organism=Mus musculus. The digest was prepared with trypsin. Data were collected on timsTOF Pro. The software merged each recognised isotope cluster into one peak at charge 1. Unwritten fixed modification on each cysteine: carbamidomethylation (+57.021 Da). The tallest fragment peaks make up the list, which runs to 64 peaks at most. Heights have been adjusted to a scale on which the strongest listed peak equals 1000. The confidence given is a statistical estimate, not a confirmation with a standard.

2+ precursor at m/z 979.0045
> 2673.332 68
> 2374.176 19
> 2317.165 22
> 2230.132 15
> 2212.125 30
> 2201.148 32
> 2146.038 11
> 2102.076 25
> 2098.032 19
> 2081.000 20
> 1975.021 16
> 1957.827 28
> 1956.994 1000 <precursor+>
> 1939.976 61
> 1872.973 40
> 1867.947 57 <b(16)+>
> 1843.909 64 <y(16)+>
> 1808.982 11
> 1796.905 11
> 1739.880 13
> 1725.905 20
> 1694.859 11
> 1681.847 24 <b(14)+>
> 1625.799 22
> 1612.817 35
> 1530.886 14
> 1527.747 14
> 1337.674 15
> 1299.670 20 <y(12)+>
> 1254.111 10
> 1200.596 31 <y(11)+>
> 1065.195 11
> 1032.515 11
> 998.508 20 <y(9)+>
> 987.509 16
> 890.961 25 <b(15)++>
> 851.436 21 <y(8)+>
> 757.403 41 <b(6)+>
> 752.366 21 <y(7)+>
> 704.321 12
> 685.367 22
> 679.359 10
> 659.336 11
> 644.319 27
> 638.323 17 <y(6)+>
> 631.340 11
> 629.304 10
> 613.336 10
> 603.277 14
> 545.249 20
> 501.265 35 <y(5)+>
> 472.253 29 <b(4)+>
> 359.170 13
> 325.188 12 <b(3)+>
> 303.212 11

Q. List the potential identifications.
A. IPNFWVTTFVNHPQVSA (confident, 99%)